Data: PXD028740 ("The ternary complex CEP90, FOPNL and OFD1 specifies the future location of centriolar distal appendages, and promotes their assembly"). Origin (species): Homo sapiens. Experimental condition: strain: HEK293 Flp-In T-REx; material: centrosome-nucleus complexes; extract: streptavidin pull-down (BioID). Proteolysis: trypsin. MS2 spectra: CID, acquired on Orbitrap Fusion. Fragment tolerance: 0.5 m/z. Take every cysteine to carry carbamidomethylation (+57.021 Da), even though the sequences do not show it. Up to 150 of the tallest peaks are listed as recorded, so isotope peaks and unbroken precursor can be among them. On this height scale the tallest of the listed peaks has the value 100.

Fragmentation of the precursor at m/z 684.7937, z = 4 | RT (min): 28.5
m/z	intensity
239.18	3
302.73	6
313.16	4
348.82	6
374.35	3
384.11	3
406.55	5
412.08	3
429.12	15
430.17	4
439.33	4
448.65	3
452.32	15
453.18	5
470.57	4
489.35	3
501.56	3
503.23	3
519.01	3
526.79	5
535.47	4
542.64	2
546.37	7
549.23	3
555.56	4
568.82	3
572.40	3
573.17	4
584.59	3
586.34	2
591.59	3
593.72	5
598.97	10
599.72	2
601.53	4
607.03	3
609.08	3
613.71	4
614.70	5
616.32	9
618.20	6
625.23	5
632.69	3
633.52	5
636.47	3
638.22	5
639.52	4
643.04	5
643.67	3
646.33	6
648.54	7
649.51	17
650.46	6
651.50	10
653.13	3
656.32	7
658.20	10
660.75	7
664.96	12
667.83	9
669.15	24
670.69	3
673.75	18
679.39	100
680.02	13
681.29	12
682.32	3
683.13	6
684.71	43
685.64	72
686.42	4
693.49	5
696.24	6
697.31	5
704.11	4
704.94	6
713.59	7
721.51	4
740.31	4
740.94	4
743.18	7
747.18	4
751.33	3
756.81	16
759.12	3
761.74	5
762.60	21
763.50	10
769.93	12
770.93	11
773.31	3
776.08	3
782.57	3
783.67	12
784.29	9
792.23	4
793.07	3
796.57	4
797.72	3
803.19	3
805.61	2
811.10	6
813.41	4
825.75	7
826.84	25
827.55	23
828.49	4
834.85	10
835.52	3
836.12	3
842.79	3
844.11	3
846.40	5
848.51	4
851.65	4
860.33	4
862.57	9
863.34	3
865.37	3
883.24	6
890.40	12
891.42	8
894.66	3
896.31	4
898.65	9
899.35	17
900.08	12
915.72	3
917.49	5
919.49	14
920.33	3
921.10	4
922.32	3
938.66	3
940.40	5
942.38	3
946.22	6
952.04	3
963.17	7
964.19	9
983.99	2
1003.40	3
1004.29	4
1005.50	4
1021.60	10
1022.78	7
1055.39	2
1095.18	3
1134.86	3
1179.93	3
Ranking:
  THVNPM(+15.99)DEEENEVNHVNGEQENR 99%
Calculated mass: 2735.1478 Da; Error: -0.8 ppm; Share of listed intensity explained: 24%; Bond coverage: 10 of 22; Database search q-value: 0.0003; From protein: WD repeat-containing protein 48 (WDR48, Q8TAF3); Protein positions: 477-499; Residues whose order the peaks leave open: T1-H2, V3-N4, D7-E8, N11-V13, N14-V16, G18-R23
Fragment annotation: 239.18 -> b(2), 452.32 -> b(4), 453.18 -> b(4) isotope, 549.23 -> b(5), 598.97 -> y(10)++, 658.20 -> y(5)-NH3, 669.15 -> b(17)+++, 679.39 -> b(6)-NH3, 681.29 -> y(17)+++, 696.24 -> b(6), 762.60 -> y(19)+++ or b(13)-NH3++, 769.93 -> y(13)++, 834.85 -> y(14)++, 846.40 -> y(7), 899.35 -> y(15)++, 940.40 -> b(8)